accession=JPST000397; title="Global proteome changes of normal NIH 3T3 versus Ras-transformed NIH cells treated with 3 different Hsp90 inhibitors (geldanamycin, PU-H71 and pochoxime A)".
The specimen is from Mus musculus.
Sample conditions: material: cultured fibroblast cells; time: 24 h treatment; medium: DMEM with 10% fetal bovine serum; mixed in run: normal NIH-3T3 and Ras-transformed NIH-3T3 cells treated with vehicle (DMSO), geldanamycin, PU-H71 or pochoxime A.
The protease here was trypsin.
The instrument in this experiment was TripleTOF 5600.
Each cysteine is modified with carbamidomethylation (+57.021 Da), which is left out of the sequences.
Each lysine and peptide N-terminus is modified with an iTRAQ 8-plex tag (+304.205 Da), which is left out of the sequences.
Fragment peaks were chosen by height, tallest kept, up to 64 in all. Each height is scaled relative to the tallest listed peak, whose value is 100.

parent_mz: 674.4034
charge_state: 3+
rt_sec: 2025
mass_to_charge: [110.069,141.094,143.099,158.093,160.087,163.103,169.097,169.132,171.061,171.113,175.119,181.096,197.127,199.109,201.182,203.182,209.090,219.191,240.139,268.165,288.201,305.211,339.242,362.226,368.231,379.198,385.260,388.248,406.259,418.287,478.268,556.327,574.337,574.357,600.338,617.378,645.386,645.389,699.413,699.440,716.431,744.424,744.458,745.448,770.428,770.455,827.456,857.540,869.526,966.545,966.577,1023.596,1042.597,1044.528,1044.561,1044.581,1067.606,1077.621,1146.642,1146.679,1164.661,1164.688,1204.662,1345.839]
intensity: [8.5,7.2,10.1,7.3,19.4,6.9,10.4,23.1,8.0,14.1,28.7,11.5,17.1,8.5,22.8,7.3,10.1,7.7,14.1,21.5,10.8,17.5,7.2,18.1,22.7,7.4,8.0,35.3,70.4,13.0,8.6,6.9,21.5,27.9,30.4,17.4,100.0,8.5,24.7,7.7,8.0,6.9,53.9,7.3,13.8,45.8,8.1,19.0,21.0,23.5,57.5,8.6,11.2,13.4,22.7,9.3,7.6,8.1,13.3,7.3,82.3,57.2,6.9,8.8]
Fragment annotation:
y1 +R 175.119
y2 +I 288.201
y3 +P 385.260
y5 +SQ 600.338
y6 +V 699.413
y7 +A 770.455
y8 +V 869.526
y9 +P 966.577
y10 +T 1067.606
y11 +P 1164.661
b1 +T 406.259
b3 +PA 574.357
b4 +A 645.386
b5 +V 744.458
b6 +L 857.540
y1-NH3 158.093
y3-NH3 368.231
y11-H2O 1146.679
y11-NH3++ 574.337
PA internal 169.097
PV-CO internal 169.132
AV internal 171.113
PT-H2O internal 181.096
PV internal 197.127
PT internal 199.109
PVA internal 268.165
tag ion 305.211
Suggested sequence: TPAAVLPTPVAVSQPIR [near certain]
Elemental formula: C85[13C]7H157N24[15N]O25
Intensity explained: 62%
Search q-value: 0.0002
Residues whose order the peaks leave open: P2-A3, S13-Q14